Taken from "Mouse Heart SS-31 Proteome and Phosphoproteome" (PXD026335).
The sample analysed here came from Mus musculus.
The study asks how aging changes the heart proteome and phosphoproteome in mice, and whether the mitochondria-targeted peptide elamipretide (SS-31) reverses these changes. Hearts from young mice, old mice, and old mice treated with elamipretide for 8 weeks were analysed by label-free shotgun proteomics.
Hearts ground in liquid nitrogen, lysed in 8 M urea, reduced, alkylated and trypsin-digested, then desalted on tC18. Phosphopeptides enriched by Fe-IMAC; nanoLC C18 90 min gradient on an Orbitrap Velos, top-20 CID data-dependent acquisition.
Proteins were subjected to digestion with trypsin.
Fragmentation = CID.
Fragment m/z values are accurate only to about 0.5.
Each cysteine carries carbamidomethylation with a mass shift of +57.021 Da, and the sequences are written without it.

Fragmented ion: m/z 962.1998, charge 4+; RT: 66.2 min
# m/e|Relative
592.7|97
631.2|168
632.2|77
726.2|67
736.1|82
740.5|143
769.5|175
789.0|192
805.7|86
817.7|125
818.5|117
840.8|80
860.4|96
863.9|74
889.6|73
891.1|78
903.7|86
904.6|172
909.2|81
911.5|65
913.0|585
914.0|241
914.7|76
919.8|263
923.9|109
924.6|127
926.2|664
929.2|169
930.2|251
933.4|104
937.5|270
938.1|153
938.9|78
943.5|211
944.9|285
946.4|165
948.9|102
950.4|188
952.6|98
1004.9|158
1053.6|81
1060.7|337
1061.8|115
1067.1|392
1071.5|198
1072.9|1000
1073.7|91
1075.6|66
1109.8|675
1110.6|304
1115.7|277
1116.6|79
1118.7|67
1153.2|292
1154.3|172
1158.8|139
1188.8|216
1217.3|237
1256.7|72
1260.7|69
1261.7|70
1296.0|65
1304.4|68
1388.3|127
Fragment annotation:
631.2 → b6
632.2 → b6 isotope
789.0 → y15++
817.7 → y16++
840.8 → y26+++
924.6 → y9-H2O
926.2 → y29+++
938.1 → parent-H3PO4++++
943.5 → b9
1004.9 → y20++
1053.6 → b10-H2O
1060.7 → y22-H3PO4++ or y21++
1071.5 → b10
1072.9 → y33+++
1109.8 → y22++
1115.7 → y34+++
1153.2 → y23++
1188.8 → y24++
1217.3 → y25++
1260.7 → y26++
1304.4 → y27++
1388.3 → y29++
Match: ANSTQEPSQQPASSGASPLSASEGPES(ph)PGSSRPSVAGLR (0.80)